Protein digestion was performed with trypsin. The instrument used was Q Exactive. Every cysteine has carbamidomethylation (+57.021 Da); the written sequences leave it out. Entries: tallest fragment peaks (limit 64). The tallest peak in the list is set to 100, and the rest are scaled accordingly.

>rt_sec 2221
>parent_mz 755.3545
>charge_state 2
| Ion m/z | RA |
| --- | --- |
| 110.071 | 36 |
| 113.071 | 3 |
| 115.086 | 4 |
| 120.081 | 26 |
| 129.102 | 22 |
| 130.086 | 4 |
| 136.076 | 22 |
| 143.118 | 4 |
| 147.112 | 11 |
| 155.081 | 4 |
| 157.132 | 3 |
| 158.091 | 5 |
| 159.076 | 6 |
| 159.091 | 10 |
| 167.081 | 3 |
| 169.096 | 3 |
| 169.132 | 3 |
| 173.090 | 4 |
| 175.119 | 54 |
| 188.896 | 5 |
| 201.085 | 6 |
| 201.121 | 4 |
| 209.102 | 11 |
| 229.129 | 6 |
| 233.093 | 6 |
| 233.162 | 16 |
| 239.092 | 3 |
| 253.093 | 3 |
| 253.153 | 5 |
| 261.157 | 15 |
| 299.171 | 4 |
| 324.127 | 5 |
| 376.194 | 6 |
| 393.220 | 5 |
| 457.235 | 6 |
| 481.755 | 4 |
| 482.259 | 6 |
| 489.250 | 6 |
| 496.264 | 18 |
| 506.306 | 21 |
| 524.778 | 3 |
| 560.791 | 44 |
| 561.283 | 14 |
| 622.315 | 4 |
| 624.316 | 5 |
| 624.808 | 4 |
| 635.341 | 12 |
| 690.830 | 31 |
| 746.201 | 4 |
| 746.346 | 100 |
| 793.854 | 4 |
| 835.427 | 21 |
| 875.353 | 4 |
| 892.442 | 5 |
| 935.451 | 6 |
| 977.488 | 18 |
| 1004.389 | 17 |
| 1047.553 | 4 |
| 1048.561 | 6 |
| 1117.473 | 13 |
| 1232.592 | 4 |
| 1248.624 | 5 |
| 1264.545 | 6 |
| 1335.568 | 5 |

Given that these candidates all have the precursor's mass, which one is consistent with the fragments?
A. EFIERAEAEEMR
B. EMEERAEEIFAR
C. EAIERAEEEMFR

EMEERAEEIFAR, labeled B. Matched b and y fragment ions: 3 for A, 13 for B and 4 for C.

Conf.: secure
Fragment assignments: 120.081 -> imm F; 158.091 -> y1-NH3; 173.090 -> int. AE-CO; 175.119 -> y1; 201.085 -> int. AE; 229.129 -> y2-NH3; 233.093 -> a2; 233.162 -> int. IF-CO; 261.157 -> int. IF; 376.194 -> y3-NH3; 393.220 -> y3; 496.264 -> y8 2+; 506.306 -> y4; 560.791 -> y9 2+; 635.341 -> y5; 690.830 -> y11 2+; 746.346 -> parent-H2O 2+; 835.427 -> y7; 875.353 -> b7; 1004.389 -> b8; 1117.473 -> b9; 1232.592 -> y10-NH3; 1264.545 -> b10; 1335.568 -> b11